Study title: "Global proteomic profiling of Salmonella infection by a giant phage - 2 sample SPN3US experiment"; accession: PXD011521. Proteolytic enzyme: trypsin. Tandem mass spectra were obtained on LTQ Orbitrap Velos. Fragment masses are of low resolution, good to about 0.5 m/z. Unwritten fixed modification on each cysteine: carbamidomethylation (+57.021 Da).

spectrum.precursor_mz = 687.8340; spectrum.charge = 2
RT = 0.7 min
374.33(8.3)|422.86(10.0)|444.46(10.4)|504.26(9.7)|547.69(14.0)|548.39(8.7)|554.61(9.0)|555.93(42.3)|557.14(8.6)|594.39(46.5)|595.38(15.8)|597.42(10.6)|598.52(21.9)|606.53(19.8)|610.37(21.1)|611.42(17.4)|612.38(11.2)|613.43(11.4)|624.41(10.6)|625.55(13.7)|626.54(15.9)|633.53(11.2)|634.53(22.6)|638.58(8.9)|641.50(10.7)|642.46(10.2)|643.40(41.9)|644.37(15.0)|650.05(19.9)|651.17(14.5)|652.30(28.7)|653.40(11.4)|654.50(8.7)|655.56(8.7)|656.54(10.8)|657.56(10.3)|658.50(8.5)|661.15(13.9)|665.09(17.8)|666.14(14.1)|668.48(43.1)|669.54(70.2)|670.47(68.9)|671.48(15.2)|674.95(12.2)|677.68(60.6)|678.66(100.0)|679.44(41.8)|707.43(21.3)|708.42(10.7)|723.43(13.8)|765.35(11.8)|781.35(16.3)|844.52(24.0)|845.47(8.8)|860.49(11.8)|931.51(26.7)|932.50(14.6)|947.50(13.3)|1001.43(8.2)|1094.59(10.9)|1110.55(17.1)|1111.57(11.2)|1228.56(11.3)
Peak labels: none made
Best hit: not identified
Precursor neutral mass: 1373.653 Da